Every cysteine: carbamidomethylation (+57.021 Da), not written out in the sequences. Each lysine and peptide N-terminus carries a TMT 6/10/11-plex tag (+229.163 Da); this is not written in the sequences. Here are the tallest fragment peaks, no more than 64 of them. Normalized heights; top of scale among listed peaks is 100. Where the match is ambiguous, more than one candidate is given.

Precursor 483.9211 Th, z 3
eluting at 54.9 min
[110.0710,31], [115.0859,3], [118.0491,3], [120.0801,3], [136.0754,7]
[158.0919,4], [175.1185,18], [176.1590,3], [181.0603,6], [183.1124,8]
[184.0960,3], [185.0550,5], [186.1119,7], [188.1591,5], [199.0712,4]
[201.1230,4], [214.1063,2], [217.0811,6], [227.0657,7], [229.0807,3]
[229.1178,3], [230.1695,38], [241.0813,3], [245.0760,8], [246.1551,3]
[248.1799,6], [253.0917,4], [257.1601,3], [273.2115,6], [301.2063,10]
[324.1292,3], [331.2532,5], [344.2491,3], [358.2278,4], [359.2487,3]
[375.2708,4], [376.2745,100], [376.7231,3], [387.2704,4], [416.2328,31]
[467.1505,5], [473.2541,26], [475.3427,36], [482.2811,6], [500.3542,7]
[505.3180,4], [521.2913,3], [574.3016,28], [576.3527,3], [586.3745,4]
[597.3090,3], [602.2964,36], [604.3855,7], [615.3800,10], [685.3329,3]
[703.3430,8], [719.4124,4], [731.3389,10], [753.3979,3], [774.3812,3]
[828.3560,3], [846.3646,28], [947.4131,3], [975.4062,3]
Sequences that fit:
#1 ADGEEDEVK [99%]
Mods: only the fixed ones
Formula: C55[13C]8H102N12[15N]2O24
Mass error: +1.0 ppm
Intensity explained: 67%
From protein: Spliceosome associated factor 3, U4/U6 recycling protein (SART3, Q15020)
Organism: Homo sapiens
Neutral mass: 1448.741 Da
Peaks accounted for:
[110.0710,31] [?], [115.0859,3] [?], [118.0491,3] [?], [120.0801,3] [?], [136.0754,7] [?]
[158.0919,4] [?], [175.1185,18] [?], [176.1590,3] [?], [181.0603,6] [?], [183.1124,8] [?]
[184.0960,3] [?], [185.0550,5] [?], [186.1119,7] [?], [188.1591,5] [?], [199.0712,4] [?]
[201.1230,4] [internal EV-CO], [214.1063,2] [?], [217.0811,6] [internal ED-CO], [227.0657,7] [internal ED-H2O], [229.0807,3] [?]
[229.1178,3] [internal EV], [230.1695,38] [intact tag], [241.0813,3] [?], [245.0760,8] [internal ED], [246.1551,3] [?]
[248.1799,6] [?], [253.0917,4] [?], [257.1601,3] [?], [273.2115,6] [a1], [301.2063,10] [b1]
[324.1292,3] [?], [331.2532,5] [?], [344.2491,3] [?], [358.2278,4] [?], [359.2487,3] [y1-NH3]
[375.2708,4] [?], [376.2745,100] [y1], [376.7231,3] [?], [387.2704,4] [?], [416.2328,31] [b2]
[467.1505,5] [?], [473.2541,26] [b3], [475.3427,36] [y2], [482.2811,6] [?], [500.3542,7] [?]
[505.3180,4] [?], [521.2913,3] [?], [574.3016,28] [a4], [576.3527,3] [?], [586.3745,4] [y3-H2O]
[597.3090,3] [?], [602.2964,36] [b4], [604.3855,7] [y3], [615.3800,10] [?], [685.3329,3] [?]
[703.3430,8] [a5], [719.4124,4] [y4], [731.3389,10] [b5], [753.3979,3] [?], [774.3812,3] [?]
[828.3560,3] [b6-H2O], [846.3646,28] [b6], [947.4131,3] [a7], [975.4062,3] [b7]

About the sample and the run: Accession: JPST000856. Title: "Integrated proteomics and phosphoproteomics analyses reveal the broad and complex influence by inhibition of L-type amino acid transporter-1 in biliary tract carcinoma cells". The sample was prepared from Homo sapiens. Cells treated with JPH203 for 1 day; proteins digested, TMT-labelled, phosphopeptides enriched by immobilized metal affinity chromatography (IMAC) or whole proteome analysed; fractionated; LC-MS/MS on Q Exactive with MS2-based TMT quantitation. Conditions of this sample: strain: KKU-213; material: biliary tract cancer cells; extract: whole proteome. The proteins were cleaved with trypsin. Mass spectrometer: Q Exactive.